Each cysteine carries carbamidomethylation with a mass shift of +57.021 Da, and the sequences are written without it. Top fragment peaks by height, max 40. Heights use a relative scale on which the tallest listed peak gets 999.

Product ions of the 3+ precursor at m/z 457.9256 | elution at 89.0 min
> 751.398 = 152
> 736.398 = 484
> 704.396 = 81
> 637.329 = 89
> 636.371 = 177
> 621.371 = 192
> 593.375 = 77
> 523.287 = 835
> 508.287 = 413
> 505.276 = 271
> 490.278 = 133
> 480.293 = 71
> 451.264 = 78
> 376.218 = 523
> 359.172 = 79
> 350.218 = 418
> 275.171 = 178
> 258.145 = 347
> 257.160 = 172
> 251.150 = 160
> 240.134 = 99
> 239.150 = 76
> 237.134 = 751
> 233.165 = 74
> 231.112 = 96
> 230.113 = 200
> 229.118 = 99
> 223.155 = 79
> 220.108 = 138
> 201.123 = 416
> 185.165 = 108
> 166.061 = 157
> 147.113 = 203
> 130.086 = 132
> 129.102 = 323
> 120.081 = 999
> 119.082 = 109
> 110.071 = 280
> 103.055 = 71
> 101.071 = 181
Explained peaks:
y1 +K	147.113
y2 +Q	275.171
y3 +T	376.218
y4 +F	523.287
y5 +I	636.371
y6 +D	751.398
b2 +VH	237.134
b3 +L	350.218
b4 +T	451.264
b5 +G	508.287
b6 +L	621.371
b7 +D	736.398
y1-H2O	129.102
y1-NH3	130.086
y2-H2O	257.160
y2-NH3	258.145
y4-H2O	505.276
b5-H2O	490.278
a5	480.293
a6	593.375
int(LD-CO)	201.123
int(HL-CO)	223.155
int(LD)	229.118
int(TQ)	230.113
int(HL)	251.150
immonium Q	101.071
immonium H	110.071
immonium F	120.081
Best match: VHLTGLDIFTQK
Confidence in the match: 99%
PTMs: none
Calculated monoisotopic mass: 1370.7558 Da
Error: -0.6 ppm
Matched intensity: 88%
Backbone bonds with an ion: 10 of 11
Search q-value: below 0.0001
From protein: Eukaryotic translation initiation factor 5A (LOC127361630, A0A8P4KCQ4)
Order taken from the database: V1-H2

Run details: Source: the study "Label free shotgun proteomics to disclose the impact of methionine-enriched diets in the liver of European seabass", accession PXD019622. Sample from Dicentrarchus labrax. The sample: material: liver; time: 85 days of feeding. The peptides come from proteins digested with trypsin. Instrument for these spectra: Q Exactive.